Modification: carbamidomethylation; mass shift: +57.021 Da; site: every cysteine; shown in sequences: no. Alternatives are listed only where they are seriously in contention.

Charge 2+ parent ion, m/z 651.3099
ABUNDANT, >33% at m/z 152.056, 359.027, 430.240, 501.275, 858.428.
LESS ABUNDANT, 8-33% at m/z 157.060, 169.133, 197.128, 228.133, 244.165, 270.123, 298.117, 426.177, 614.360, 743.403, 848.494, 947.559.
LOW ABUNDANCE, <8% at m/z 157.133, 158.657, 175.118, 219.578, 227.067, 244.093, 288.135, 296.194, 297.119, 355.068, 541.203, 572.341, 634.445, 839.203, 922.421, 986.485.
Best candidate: EWQDELAPTGR
Reliability: very strong, 99%
PTMs: none | Elemental formula: C56H84N16O20 | Calculated monoisotopic mass: 1300.6048 Da | Error: +0.4 ppm | Bonds covered: 7 of 10 | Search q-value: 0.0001 | Source protein: 2O16 (2O16, G5EC67) | Species: Caenorhabditis elegans | Order not shown by the fragments: E1-W2, P8-G10
Assignments: 175.118 [y(1)], 244.093 [internal QD], 288.135 [a(2)], 298.117 [b(2)-H2O], 426.177 [b(3)-H2O], 430.240 [y(4)], 501.275 [y(5)], 541.203 [b(4)-H2O], 614.360 [y(6)], 743.403 [y(7)], 858.428 [y(8)], 986.485 [y(9)]

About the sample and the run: Sample from Caenorhabditis elegans. RNA pulldown study to find proteins that read 5-methylcytosine (m5C) and its oxidised derivatives (hm5C, hm5Cm, f5C) in C. elegans. Biotinylated RNA baits carrying modified cytosines in single-strand, double-strand and loop contexts were incubated with whole-worm lysates from gravid adults, with beads-only and unmodified-C baits as controls, in biological triplicate. Whole-worm lysate pulldown with biotinylated modified RNA baits; TCEP reduction, iodoacetamide alkylation, Lys-C/trypsin digestion, C18 desalting; nano RP-LC (50 cm EASY-Spray C18, 4 h gradient) on Q Exactive, DDA top-15 HCD; MaxQuant, iBAQ. Recorded for this sample: material: whole worm lysate, RNA bait pulldown; time: gravid adult; medium: NGM plates with E. coli HB101. Peptides were produced with trypsin as the protease. Run on Q Exactive. The peak lists were processed by MaxQuant, which moves fragments of known charge to their 1+ m/z.